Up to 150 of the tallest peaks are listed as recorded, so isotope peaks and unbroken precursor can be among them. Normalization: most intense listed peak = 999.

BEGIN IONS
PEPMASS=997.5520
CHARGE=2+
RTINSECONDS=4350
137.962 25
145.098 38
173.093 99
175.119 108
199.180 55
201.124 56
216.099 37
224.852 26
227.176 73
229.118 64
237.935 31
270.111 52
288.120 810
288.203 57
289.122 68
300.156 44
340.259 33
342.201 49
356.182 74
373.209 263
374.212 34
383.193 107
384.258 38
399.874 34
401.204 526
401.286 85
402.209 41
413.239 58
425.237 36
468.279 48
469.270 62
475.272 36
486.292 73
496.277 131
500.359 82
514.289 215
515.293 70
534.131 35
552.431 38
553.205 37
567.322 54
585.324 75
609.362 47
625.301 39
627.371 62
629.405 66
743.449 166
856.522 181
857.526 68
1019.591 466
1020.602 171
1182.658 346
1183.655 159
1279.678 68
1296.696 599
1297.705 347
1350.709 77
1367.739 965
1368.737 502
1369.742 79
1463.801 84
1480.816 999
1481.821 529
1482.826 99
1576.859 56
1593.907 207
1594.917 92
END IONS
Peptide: TADLILANYYINEVLLR (almost certain)
Modifications: none
Theoretical neutral mass: 1993.0884 Da
Matched intensity: 93%
Bond coverage: 15 of 16
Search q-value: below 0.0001
From protein: Peptidase M24 domain-containing protein (FUG_LOCUS245033, A0A2H3FHM6)
Residues: 143-159
Precursor neutral mass: 1993.089 Da
Order taken from the database: T1-A2
Fragment matches: 175.119 = y1; 288.203 = y2; 401.286 = y3; 500.359 = y4; 629.405 = y5; 743.449 = y6; 856.522 = y7; 1019.591 = y8; 1182.658 = y9; 1296.696 = y10; 1367.739 = y11; 1480.816 = y12; 1593.907 = y13; 173.093 = b2; 288.120 = b3; 401.204 = b4; 514.289 = b5; 627.371 = b6; 384.258 = y3-NH3; 1279.678 = y10-NH3; 1350.709 = y11-NH3; 1463.801 = y12-NH3; 1576.859 = y13-NH3; 270.111 = b3-H2O; 383.193 = b4-H2O; 496.277 = b5-H2O; 609.362 = b6-H2O; 145.098 = a2; 373.209 = a4; 486.292 = a5; 199.180 = internal-LI-CO; 201.124 = internal-DL-CO; 227.176 = internal-LI; 229.118 = internal-DL; 300.156 = internal-ADL; 340.259 = internal-LIL; 342.201 = internal-DLI; 413.239 = internal-ADLI; 289.122 = b3 M+1; 374.212 = a4 M+1; 402.209 = b4 M+1; 515.293 = b5 M+1; 857.526 = y7 M+1; 1020.602 = y8 M+1; 1183.655 = y9 M+1; 1297.705 = y10 M+1; 1368.737 = y11 M+1; 1369.742 = y11 M+2; 1481.821 = y12 M+1; 1482.826 = y12 M+2; 1594.917 = y13 M+1

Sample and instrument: Material from Fusarium graminearum was analysed. Stress granule-enriched fraction separated by SDS-PAGE; bands excised and trypsin digested; EASY-nLC-1000 with PepMap C18, 90 min gradient; Q Exactive, positive mode, data-dependent top-10 HCD. Sample conditions: extract: stress granule-enriched fraction. Protease used: trypsin. MS instrument: Q Exactive.